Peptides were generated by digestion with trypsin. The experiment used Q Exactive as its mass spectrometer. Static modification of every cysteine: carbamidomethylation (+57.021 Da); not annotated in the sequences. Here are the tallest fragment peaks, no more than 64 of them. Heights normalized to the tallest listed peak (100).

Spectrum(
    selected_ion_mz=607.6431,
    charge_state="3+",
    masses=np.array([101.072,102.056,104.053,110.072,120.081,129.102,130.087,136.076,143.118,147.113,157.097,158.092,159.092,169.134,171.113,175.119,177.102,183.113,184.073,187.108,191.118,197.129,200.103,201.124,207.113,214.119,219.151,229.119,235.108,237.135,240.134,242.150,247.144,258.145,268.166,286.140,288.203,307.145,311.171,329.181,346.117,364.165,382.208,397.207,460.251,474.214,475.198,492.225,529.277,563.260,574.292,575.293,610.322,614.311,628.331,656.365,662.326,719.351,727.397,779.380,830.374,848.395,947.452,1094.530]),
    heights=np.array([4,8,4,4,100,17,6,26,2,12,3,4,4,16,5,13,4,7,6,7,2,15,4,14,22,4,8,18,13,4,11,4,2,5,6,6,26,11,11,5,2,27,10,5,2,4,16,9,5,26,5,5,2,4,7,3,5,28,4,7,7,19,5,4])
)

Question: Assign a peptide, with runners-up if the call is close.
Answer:
1. LDVSVAAAFVEGVAQGCK	near certain, 99%

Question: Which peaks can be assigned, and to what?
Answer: 101.072 (imm. Q) | 102.056 (imm. E) | 120.081 (imm. F) | 129.102 (y1-H2O) | 130.087 (y1-NH3) | 143.118 (int(VA-CO)) | 147.113 (y1) | 157.097 (int(GV)) | 171.113 (int(VA)) | 187.108 (int(VS)) | 200.103 (int(AQ)) | 201.124 (a2) | 214.119 (int(AAA)) | 219.151 (int(FV-CO)) | 229.119 (b2) | 240.134 (int(SVA-H2O)) | 242.150 (int(VAA)) | 247.144 (int(FV)) | 258.145 (int(SVA)) | 286.140 (int(VEG)) | 307.145 (y2) | 329.181 (int(SVAA)) | 346.117 (int(QGC)) | 364.165 (y3) | 397.207 (b4-H2O) | 474.214 (y4-H2O) | 475.198 (y4-NH3) | 492.225 (y4) | 563.260 (y5) | 656.365 (b7) | 662.326 (y6) | 719.351 (y7) | 727.397 (b8) | 830.374 (y8-H2O) | 848.395 (y8) | 947.452 (y9) | 1094.530 (y10)

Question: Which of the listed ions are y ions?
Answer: y1, y2, y3, y4, y5, y6, y7, y8, y9 and y10.

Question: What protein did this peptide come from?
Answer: Phosphoribosylformylglycinamidine cyclo-ligase (NCU00177, Q7RXB0), residues 545 to 562.

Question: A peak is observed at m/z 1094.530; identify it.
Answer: m/z 1094.530 corresponds to y10, i.e. the last 10 residues (FVEGVAQGCK), charge 1+.

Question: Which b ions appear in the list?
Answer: b2, b7 and b8.